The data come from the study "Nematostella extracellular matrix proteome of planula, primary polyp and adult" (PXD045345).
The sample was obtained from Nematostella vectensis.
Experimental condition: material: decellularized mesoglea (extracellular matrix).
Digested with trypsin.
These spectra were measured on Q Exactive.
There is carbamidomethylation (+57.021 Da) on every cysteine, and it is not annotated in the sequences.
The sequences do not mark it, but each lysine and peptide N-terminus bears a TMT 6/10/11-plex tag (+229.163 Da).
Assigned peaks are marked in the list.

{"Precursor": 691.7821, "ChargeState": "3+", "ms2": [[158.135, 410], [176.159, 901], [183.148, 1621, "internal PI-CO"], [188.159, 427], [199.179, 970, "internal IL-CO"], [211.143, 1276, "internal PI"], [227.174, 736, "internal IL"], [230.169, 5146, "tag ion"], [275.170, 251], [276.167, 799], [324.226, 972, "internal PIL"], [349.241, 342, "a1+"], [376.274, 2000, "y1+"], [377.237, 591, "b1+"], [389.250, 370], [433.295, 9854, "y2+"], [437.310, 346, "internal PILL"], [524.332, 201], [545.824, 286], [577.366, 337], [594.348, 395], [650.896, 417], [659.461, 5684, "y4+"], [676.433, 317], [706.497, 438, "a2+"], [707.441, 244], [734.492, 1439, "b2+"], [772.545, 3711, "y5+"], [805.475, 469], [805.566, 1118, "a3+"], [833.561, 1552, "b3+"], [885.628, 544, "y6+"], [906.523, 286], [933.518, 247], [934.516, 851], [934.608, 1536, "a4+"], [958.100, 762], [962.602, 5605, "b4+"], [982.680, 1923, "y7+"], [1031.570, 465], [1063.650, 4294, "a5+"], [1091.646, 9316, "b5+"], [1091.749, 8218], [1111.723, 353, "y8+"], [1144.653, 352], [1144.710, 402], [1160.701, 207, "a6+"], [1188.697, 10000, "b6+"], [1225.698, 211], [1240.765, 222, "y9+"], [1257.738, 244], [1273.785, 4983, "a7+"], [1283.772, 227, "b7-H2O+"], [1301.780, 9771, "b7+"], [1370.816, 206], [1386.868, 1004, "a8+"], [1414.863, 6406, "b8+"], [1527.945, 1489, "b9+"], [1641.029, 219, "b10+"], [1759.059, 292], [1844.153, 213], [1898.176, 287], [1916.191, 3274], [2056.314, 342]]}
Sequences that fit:
- FKVEEPILLLGK	confident, 99%
Mods: only the fixed ones
Calculated monoisotopic mass: 2072.3218 Da
Intensity explained: 81%
Cleavages seen: 11 of 11
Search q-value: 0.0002
Protein: Small ribosomal subunit protein uS9 (NEMVEDRAFT_v1g245162, A7SGN4)
Measured neutral mass: 2072.324 Da
Order not shown by the fragments: none